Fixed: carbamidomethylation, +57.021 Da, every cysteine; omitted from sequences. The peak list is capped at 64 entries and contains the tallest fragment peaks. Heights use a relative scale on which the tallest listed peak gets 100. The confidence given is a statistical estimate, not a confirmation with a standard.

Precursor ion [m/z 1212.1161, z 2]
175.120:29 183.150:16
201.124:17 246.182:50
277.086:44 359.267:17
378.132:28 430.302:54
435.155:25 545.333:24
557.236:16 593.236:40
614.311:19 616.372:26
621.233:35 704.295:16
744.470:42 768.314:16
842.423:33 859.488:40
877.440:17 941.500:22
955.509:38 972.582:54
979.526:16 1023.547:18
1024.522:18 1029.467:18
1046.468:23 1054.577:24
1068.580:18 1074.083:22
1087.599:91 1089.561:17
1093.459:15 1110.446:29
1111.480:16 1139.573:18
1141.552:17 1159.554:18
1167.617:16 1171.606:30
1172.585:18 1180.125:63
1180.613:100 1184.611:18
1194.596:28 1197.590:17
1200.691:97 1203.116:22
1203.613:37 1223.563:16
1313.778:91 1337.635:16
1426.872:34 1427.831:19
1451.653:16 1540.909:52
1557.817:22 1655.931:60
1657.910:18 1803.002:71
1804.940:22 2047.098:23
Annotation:
- y(2), 246.182
- b(2), 277.086
- y(3), 359.267
- b(3), 378.132
- y(4), 430.302
- b(4), 435.155
- y(5), 545.333
- b(5)-64, 557.236
- y(6), 616.372
- b(5), 621.233
- y(7), 744.470
- b(6), 768.314
- y(8), 859.488
- y(9), 972.582
- y(18)(2+), 1023.547
- b(9)-64, 1046.468
- y(19)(2+), 1074.083
- y(10), 1087.599
- b(9), 1110.446
- b(10)-64, 1159.554
- precursor-64(2+), 1180.125
- y(11), 1200.691
- precursor-18(2+), 1203.116
- precursor-17(2+), 1203.613
- b(10), 1223.563
- y(12), 1313.778
- y(13), 1426.872
- b(12), 1451.653
- y(14), 1540.909
- y(15), 1655.931
- y(16), 1803.002
Interpretation: M(+15.99)ETGWFDNLLLDIDKADAIVK
Posterior probability: 99%
PTMs: oxidation on M1
Chemical formula: C109H171N25O35S
Theoretical neutral mass: 2422.2090 Da
Intensity explained: 61%
Backbone bonds with an ion: 18 of 20
Protein: Serrate RNA effector molecule homolog (SRRT, Q9BXP5)
Position in protein: 228-248
Taxon: Homo sapiens
Measured neutral mass: 2422.218 Da
Peptide ends: one end was not made by the enzyme
Order taken from the database: M1-E2, V20-K21

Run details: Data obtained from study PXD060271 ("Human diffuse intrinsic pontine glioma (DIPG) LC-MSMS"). The sample was obtained from Homo sapiens. The protease used was trypsin. Instrument used: Q Exactive HF. Fragmentation used: HCD.